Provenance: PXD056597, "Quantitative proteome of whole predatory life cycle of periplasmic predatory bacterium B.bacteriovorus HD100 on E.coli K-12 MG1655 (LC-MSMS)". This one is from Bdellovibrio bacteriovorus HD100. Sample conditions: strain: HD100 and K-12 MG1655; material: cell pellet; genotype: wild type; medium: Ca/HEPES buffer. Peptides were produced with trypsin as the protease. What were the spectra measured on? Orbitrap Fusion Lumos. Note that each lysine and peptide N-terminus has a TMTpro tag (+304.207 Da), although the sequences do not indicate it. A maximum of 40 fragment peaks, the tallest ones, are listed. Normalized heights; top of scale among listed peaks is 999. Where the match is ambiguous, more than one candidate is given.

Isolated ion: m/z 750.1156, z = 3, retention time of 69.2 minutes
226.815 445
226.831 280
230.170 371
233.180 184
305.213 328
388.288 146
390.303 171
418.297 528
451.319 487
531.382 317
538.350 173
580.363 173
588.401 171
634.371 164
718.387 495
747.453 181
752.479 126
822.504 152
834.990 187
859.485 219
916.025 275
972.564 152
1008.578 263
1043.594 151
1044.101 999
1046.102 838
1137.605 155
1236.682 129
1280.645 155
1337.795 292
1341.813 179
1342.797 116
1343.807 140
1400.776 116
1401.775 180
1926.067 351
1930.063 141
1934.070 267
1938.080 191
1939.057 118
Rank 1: LLGYAGEEVKEK
Reliability: very high
PTMs: only the fixed ones; Monoisotopic mass: 2247.3296 Da; Cleavages seen: 9 of 11; Source protein: histidine kinase (Bd3126, Q6MIM8); Taxon: Bdellovibrio bacteriovorus; Measured neutral mass: 2247.325 Da; Order taken from the database: Y4-A5, G6-E7
Peak labels:
- y1 +K, 451.319
- y2 +E, 580.363
- y10(2+), 859.485
- y11(2+) +L, 916.025
- b1 +L, 418.297
- b2 +L, 531.382
- b3 +G, 588.401
- b5 +YA, 822.504
- b7 +GE, 1008.578
- b8 +E, 1137.605
- b9 +V, 1236.682
- b10(2+) +K, 834.990
- a1, 390.303
- cleaved tag, 305.213